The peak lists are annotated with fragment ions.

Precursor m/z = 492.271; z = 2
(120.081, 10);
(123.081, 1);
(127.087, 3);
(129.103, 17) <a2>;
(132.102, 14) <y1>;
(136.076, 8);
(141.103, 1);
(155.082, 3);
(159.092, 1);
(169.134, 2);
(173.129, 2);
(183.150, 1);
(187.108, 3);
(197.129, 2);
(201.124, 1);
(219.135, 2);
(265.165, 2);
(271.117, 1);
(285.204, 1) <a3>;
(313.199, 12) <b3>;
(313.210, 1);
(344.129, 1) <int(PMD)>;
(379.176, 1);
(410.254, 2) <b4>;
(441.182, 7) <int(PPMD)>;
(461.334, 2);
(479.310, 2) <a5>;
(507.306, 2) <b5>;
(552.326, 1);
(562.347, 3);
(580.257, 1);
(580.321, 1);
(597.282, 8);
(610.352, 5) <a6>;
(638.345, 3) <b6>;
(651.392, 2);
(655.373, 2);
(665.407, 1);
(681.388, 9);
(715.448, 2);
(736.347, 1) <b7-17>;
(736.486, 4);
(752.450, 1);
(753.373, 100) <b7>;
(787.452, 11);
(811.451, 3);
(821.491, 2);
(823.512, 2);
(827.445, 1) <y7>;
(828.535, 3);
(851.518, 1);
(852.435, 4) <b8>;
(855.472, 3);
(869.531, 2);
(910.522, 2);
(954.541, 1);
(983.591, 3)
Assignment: GVRPPMDVL, probability 99%
Modified residues: none
Explained intensity: 60%
From protein: Napsin-A (NAPSA, O96009)
Taxon: Homo sapiens

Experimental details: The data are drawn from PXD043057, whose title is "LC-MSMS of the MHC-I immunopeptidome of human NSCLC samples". The sample was sourced from Homo sapiens. The analysis was done without digesting the sample with a protease. Which instrument? orbitrap.